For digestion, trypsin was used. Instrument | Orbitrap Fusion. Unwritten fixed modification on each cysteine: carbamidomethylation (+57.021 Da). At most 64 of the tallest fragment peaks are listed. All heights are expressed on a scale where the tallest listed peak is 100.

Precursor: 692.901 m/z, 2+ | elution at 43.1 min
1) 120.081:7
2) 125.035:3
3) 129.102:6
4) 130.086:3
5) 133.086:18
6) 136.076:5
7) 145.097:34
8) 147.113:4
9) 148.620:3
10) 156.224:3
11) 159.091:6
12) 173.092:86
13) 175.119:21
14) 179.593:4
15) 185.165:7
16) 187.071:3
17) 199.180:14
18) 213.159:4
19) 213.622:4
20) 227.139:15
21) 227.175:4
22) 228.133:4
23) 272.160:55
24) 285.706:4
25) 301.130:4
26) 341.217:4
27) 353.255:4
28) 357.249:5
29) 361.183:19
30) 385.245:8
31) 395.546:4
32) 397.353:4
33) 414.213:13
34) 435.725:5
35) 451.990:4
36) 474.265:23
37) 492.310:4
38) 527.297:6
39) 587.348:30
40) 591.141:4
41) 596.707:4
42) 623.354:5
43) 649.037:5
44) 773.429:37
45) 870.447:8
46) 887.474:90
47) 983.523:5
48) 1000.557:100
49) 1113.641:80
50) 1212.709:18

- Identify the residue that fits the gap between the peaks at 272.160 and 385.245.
  Here the gap is 113.085, a match for leucine or isoleucine (L/I) with its residue mass of 113.084.

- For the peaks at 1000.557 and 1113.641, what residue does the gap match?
  Taking the difference yields 113.084, in agreement with leucine or isoleucine (L/I), residue mass 113.084.

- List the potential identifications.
  TAVLLNWLLGER
Conf.: 99%

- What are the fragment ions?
  y1 at 175.119, y3 at 361.183, y4 at 474.265, y5 at 587.348, y6 at 773.429, y7 at 887.474, y8 at 1000.557, y9 at 1113.641, y10 at 1212.709, b2 at 173.092, b3 at 272.160, b4 at 385.245, y7-NH3 at 870.447, y7-NH3²⁺ at 435.725, y8-NH3 at 983.523, a2 at 145.097, a4 at 357.249, internal VL-CO at 185.165, internal GE at 187.071, internal LL-CO at 199.180, internal VL at 213.159, internal LL at 227.175, internal LN at 228.133, internal NW at 301.130, internal LLN at 341.217, internal LNW at 414.213, internal LLNW at 527.297, immonium W at 159.091

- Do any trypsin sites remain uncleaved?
  No missed cleavages.

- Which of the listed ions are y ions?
  y1, y3, y4, y5, y6, y7, y8, y9 and y10.

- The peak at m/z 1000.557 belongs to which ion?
  Peak m/z 1000.557 -> y8: the last 8 residues (LNWLLGER), charge 1+.

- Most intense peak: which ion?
  It is y8 at m/z 1000.557: the last 8 residues (LNWLLGER), charge 1+.